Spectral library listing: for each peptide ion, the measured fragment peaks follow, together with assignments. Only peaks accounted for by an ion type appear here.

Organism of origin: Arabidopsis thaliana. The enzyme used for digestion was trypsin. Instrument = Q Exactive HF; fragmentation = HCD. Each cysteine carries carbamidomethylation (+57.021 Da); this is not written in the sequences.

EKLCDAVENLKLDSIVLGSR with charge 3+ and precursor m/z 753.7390
{143.118, 11} int. AV-28
{158.093, 8} y1-17
{171.113, 8} int. AV
{175.119, 23} y1
{187.072, 8} int. DA
{201.124, 11} int. SI
{229.118, 6} int. VE
{240.134, 97} b2-18
{258.143, 17} b2
{286.141, 9} int. DAV
{319.172, 10} y3
{347.104, 27} int. CDA
{353.219, 13} b3-18
{371.227, 36} b3
{389.147, 8} int. LCD
{415.227, 8} y4-17
{432.257, 23} y4
{531.327, 35} y5
{731.437, 59} y7
{807.458, 7} y15^2+
{846.472, 76} y8
{864.975, 7} y16^2+
{944.995, 11} y17^2+
{959.555, 100} y9
{1087.647, 56} y10
{1314.763, 23} y12
{1443.814, 23} y13
Match confidence: firm